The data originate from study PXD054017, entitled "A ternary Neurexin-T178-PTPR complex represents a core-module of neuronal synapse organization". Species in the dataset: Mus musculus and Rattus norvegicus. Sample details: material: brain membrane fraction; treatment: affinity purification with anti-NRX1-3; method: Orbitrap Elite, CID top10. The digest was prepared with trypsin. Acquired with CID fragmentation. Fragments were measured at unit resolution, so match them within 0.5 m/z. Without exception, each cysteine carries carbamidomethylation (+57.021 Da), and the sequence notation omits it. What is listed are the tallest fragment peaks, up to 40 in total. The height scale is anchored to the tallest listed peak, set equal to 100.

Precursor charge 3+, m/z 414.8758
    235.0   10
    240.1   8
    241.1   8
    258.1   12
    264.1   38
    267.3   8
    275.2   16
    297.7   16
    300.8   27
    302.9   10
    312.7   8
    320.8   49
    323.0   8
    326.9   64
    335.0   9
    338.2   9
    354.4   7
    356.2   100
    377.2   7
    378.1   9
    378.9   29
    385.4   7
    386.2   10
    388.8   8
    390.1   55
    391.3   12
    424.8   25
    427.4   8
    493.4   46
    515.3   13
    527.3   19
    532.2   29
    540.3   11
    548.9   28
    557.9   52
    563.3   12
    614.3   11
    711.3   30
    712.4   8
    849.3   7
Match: KEHHPSHGASR (99%)
Modified residues: none | Precursor mass error: +3.4 ppm
Fragment ions: 240.1: b2-H2O, 241.1: b2-NH3, 258.1: b2, 264.1: y5²⁺, 356.2: y7²⁺, 377.2: b3-H2O, 378.1: b3-NH3, 390.1: y4, 424.8: y8²⁺, 427.4: b7²⁺, 493.4: y9²⁺, 515.3: b4-NH3, 527.3: y5, 532.2: b4, 548.9: y10-H2O²⁺, 557.9: y10²⁺, 614.3: y6, 711.3: y7, 712.4: y7 isotope